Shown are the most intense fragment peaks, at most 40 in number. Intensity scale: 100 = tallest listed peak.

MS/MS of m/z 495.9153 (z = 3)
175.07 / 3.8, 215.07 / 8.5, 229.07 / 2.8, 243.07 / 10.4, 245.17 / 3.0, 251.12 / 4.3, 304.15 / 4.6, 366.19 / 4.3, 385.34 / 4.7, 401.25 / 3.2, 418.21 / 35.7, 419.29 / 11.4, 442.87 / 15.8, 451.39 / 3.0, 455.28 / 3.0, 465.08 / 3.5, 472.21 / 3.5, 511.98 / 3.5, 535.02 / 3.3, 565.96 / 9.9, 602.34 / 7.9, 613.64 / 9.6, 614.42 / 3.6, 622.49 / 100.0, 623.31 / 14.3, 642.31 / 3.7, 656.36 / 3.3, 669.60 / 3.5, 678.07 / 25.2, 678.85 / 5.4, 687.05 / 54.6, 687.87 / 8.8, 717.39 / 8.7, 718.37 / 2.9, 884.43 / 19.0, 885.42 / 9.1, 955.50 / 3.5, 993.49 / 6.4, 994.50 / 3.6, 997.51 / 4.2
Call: IEIHFEDLANER
Est. probability: 99%
Theoretical neutral mass: 1484.7260 Da; Precursor error: -1.3 ppm; Explained intensity: 85%; Cleavages seen: 10 of 11; From protein: DNA 3'-5' helicase (pcrA, Q600N7); Position in protein: 345-356; Organism: Mesomycoplasma hyopneumoniae
Fragment annotation:
- y1, 175.07
- y2, 304.15
- y3, 418.21
- y4^2, 245.17
- y5, 602.34
- y6, 717.39
- y8, 993.49
- y9^2, 565.96
- y10^2, 622.49
- y11^2, 687.05
- b2, 243.07
- b6^2, 385.34
- b7, 884.43
- b7^2, 442.87
- b8, 997.51
- b9^2, 535.02
- b11^2, 656.36
- y3-NH3, 401.25
- y4-NH3, 472.21
- y11-H2O^2, 678.07
- a2, 215.07
- y10-H2O^2 or y10-NH3^2, 613.64
- y3+i, 419.29
- y6+i, 718.37
- b7+i, 885.42
- y8+i, 994.50

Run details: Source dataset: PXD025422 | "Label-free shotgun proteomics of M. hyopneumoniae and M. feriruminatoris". Species listed for the study: Mesomycoplasma hyopneumoniae 232 and Mycoplasma feriruminatoris. Proteins were cut into peptides with trypsin. Spectra were acquired by CID fragmentation; the instrument was LTQ Orbitrap Velos. Fragment tolerance: 0.5 m/z.